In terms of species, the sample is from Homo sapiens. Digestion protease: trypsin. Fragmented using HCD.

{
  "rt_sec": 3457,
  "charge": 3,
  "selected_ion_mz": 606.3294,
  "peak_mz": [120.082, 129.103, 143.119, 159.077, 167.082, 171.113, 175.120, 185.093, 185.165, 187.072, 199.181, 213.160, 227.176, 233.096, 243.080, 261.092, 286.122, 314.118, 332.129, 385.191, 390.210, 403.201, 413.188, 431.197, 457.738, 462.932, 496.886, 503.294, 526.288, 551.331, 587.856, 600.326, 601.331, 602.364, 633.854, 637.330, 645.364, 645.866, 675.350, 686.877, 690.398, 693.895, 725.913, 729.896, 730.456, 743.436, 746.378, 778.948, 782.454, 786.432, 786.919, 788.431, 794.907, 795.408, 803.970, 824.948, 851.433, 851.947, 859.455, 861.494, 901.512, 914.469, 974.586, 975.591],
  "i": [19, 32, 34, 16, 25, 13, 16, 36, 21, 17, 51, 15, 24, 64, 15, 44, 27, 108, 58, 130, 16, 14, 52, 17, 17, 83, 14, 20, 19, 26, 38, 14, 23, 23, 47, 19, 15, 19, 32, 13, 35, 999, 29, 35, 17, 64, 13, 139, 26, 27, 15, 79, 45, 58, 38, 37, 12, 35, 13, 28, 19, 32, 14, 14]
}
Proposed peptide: EMAVPDSLLMKVLSQR - 0.99
Modifications: none; Elemental formula: C78H137N21O24S2; Monoisotopic mass: 1815.9587 Da; Precursor error: +4.2 ppm; Share of listed intensity explained: 64%; Bonds covered: 12 of 15; Observed mass: 1815.966 Da; Residues the ladder does not order: E1-M2, S7-L8, S14-Q15
Matched peaks: 175.120 y1, 390.210 y3, 503.294 y4, 602.364 y5, 730.456 y6, 861.494 y7, 974.586 y8, 587.856 y10^2, 645.364 y11^2, 693.895 y12^2, 743.436 y13^2, 778.948 y14^2, 261.092 b2, 332.129 b3, 431.197 b4, 243.080 b2-H2O, 314.118 b3-H2O, 413.188 b4-H2O, 233.096 a2, 403.201 a4, 600.326 precursor-H2O^3, 143.119 internal AV-CO, 171.113 internal AV, 185.165 internal VL-CO, 199.181 internal LL-CO, 213.160 internal VL, 227.176 internal LL, 526.288 internal PDSLL, 645.866 y11^2 13C, 975.591 y8 13C